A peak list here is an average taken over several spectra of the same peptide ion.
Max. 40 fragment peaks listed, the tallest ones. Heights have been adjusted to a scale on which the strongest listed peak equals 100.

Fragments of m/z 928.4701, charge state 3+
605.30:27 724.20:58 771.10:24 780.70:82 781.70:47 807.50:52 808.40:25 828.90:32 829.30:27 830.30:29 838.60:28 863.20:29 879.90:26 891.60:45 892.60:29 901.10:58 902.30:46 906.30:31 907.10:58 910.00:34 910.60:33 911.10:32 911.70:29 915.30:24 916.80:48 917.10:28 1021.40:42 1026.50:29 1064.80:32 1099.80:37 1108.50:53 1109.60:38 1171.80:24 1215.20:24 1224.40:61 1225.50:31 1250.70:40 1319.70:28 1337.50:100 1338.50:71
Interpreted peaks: 605.30 y5+; 724.20 y14++; 780.70 y15++; 807.50 y7+; 808.40 y7+ 13C; 838.60 b17++; 863.20 b9-H2O+; 879.90 b26+++; 1021.40 y9+; 1099.80 y21++; 1108.50 y10+; 1109.60 y10+ 13C; 1215.20 b24++; 1224.40 b12+; 1225.50 b12+ 13C; 1250.70 b25++; 1337.50 b13+; 1338.50 b13+ 13C
Putative peptide: DALTNAASHLDDLPGALSTLSDLHAHK
Est. probability: 90%
Calculated monoisotopic mass: 2782.3886 Da; Bonds covered: 10 of 26; Order not shown by the fragments: D1-A6, A7-D12, P14-L17, T19-L20, S21-D22, L23-H24

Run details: The biological source of the sample is Rattus norvegicus. Ions fragmented via CID. Expect fragment mass errors of up to 0.5 m/z.